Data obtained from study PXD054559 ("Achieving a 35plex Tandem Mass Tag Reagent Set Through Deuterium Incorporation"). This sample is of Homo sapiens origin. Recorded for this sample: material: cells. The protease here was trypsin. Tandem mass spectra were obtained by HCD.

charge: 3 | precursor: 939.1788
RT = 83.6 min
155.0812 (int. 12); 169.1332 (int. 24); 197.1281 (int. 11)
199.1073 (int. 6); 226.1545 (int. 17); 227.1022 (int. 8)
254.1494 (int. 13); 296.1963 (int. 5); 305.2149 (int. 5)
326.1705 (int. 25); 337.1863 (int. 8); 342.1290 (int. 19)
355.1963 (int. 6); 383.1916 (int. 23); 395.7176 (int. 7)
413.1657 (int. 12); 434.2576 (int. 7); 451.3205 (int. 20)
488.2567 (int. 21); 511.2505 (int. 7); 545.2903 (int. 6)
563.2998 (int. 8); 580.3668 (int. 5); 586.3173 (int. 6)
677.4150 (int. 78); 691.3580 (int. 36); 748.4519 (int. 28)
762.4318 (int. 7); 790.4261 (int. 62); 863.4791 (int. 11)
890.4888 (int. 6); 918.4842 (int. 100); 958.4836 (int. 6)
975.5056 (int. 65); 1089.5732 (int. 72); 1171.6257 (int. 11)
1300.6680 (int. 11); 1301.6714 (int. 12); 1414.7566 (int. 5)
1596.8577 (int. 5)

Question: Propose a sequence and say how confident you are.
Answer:
#1 [TMTpro]-EEQVQGPVELLSIPEDAPEK[TMTpro] (almost certain)

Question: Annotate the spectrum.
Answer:
GP internal: 155.0812
PV-CO internal: 169.1332
PV internal: 197.1281
PE-CO internal: 199.1073
PE internal: 227.1022
GPV internal: 254.1494
cleaved tag: 305.2149
PVE internal: 326.1705
PED internal: 342.1290
GPVE internal: 383.1916
PEDA internal: 413.1657
b1: 434.2576
y1: 451.3205
y7++: 545.2903
b2: 563.2998
y2: 580.3668
y3: 677.4150
b3: 691.3580
y4: 748.4519
a4: 762.4318
b4: 790.4261
y5: 863.4791
a5: 890.4888
b5: 918.4842
b6-NH3: 958.4836
b6: 975.5056
y7: 1089.5732
b8: 1171.6257
b9: 1300.6680
b9 13C: 1301.6714